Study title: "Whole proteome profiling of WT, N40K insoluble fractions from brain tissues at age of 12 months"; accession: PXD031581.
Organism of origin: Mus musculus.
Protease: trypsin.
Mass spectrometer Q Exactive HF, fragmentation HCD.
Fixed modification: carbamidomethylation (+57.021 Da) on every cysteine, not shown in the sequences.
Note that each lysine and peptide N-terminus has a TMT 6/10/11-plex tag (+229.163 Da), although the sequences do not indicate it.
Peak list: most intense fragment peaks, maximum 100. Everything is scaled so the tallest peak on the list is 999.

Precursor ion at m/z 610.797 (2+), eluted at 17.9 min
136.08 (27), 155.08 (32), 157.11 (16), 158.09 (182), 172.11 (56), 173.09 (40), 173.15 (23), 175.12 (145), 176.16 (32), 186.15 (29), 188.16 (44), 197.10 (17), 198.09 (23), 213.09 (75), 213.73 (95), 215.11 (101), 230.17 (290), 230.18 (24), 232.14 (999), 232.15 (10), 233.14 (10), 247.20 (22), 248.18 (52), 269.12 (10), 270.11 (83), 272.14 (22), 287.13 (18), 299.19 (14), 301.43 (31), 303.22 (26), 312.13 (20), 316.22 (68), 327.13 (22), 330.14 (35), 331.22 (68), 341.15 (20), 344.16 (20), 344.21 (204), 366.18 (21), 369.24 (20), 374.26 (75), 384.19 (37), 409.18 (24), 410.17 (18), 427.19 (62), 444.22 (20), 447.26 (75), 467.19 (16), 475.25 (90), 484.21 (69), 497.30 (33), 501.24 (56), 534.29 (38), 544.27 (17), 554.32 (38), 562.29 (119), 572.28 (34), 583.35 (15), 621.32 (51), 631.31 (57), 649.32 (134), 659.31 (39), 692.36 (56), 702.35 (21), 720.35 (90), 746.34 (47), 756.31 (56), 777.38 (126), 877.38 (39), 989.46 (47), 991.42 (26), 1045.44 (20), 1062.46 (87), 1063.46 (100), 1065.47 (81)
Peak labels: 175.12 is y1 +R, 232.14 is y2 +G, 444.22 is y4 +PD, 501.24 is y5 +G, 572.28 is y6 +A, 659.31 is y7 +S, 746.34 is y8 +S, 877.38 is y9 +M, 344.21 is b1 +N, 475.25 is b2 +M, 562.29 is b3 +S, 649.32 is b4 +S, 720.35 is b5 +A, 777.38 is b6 +G, 989.46 is b8 +PD, 157.11 is y1-H2O, 158.09 is y1-NH3, 215.11 is y2-NH3, 330.14 is y3-NH3, 427.19 is y4-NH3, 484.21 is y5-NH3, 544.27 is b3-H2O, 631.31 is b4-H2O, 702.35 is b5-H2O, 316.22 is a1, 447.26 is a2, 534.29 is a3, 621.32 is a4, 692.36 is a5, 155.08 is internal-GP, 213.09 is internal-PD, 270.11 is internal-GPD, 327.13 is internal-GPDG, 341.15 is internal-AGPD, 230.17 is tag ion
First choice: NMSSAGPDGR 99%
Calculated monoisotopic mass: 1219.5818 Da | Share of listed intensity explained: 72% | Cleavages seen: 8 of 9 | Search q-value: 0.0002 | Protein: Plakophilin-2 (Pkp2, Q9CQ73) | Location: 478-487 | Measured neutral mass: 1219.579 Da | Residues the ladder does not order: P7-D8